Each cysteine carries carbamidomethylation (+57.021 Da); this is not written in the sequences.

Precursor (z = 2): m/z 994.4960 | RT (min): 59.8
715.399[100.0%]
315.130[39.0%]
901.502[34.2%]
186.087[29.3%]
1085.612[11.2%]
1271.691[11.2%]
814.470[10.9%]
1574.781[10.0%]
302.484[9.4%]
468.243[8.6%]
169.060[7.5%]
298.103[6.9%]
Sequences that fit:
1) GQEVSDTGEAISVPVGDVTK | strong
Molecular formula: C83H138N22O34
Error: +1.4 ppm
Matched intensity: 97%
Bonds covered: 8 of 19
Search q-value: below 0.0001
Precursor neutral mass: 1986.977 Da
Order taken from the database: G1-Q2, S5-T7, G8-E9, A10-I11, P14-K20
Peak assignments: y7 715.399, y8 814.470, y9 901.502, y11 1085.612, y13 1271.691, y16 1574.781, b2 186.087, b3 315.130, b2-17 169.060, b3-17 298.103, int. PVGDV 468.243

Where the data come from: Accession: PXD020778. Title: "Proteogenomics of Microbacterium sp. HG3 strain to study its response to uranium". Material from Microbacterium sp. was analysed. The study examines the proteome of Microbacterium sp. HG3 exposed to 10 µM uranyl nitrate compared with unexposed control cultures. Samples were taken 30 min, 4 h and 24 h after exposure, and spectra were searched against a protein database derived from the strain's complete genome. Conditions of this sample: strain: HG3. The digest was prepared with trypsin. The measurements were made on Q Exactive HF.